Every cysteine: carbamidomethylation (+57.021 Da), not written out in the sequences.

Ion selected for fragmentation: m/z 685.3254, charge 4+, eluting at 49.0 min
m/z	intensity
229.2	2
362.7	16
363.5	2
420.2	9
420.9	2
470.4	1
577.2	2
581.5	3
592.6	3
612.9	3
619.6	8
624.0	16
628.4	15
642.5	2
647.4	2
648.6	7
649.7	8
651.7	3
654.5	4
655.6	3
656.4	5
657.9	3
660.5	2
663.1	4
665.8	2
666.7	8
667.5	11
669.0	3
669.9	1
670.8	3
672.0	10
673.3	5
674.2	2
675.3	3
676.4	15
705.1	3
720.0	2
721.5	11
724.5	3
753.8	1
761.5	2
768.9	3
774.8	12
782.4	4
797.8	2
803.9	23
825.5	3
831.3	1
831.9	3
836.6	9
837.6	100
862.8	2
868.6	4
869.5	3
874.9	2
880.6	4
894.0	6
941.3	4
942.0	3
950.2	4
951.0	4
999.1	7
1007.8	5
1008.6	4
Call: VETSCSQCGAHLGHIFDDGPR[Label:13C(6)]PTGK[Label:13C(6)], 0.99
PTMs: a heavy SILAC label on R21 and a heavy SILAC label on K25; Molecular formula: C101[13C]12H176N36O39S2; Theoretical neutral mass: 2737.2739 Da; Error: -0.5 ppm; Organism: Mus musculus; Order not shown by the fragments: V1-E2, S6-C8, G9-L12, H14-D17, P20-K25
Peaks accounted for: y6 at 667.5, y7 at 724.5, y7^2 at 362.7, y8^2 at 420.2, y12^2 at 676.4, y13^2 at 705.1, y17^2 at 894.0, y20^3 at 721.5, y21^3 at 774.8, y22^3 at 803.9, y23^3 at 837.6, b5 at 577.2, b12^2 at 665.8

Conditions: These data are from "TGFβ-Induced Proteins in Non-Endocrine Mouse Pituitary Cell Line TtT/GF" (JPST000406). Sample from Mus musculus. Experimental condition: strain: TtT/GF; material: cultured cells; silac mix: vehicle (light) and TGFβ (heavy); fraction: fraction 13. Digestion enzyme: trypsin. The measurements were made on LTQ Orbitrap. Fragments were measured at unit resolution, so match them within 0.5 m/z.